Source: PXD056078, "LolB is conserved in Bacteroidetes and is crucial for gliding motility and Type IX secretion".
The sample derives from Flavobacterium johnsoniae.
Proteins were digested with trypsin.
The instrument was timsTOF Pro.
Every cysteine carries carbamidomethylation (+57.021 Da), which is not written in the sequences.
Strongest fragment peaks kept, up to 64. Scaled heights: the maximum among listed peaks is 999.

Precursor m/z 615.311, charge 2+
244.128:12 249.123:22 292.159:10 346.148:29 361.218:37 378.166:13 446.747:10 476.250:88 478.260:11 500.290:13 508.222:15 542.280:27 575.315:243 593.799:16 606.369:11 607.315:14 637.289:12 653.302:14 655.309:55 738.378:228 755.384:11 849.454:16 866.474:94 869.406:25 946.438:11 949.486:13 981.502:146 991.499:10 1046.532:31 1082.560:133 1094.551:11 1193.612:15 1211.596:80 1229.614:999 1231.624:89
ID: FTDKYVDSVR
Estimated probability: 99%
Calculated mass: 1228.6088 Da
Stretches of unproven order: F1-T2, S8-R10
Fragment matches: int DK at 244.128; b2 at 249.123; y3 at 361.218; int YVD at 378.166; y4 at 476.250; y5 at 575.315; b5 at 655.309; y6 at 738.378; y7-NH3 at 849.454; y7 at 866.474; b7 at 869.406; y8 at 981.502; p at 1229.614